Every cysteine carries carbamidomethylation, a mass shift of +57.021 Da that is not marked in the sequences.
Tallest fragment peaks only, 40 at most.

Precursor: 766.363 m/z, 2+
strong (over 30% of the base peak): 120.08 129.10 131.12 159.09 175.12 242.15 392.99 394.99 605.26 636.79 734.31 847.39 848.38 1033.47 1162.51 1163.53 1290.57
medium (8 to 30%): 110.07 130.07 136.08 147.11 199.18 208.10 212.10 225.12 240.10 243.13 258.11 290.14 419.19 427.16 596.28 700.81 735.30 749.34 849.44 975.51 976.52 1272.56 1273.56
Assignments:
mz,ion
159.09,W immonium
175.12,y(1)
225.12,b(2)-NH3
240.10,int QE-H2O
242.15,b(2)
243.13,int LE
258.11,int QE
290.14,y(2)
419.19,y(3)
605.26,y(4)
636.79,y(9)-H2O++
700.81,y(10)-H2O++
734.31,y(5)
847.39,y(6)
1033.47,y(7)
1162.51,y(8)
1272.56,y(9)-H2O
1273.56,y(9)-NH3
1290.57,y(9)
Putative peptide: LQQEWLEWEDR
Match probability: 0.99
Calculated monoisotopic mass: 1530.7103 Da
Protein's organism: Homo sapiens

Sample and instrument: Organism: Homo sapiens. The protein sample was treated with trypsin for digestion. How were the ions fragmented? By HCD.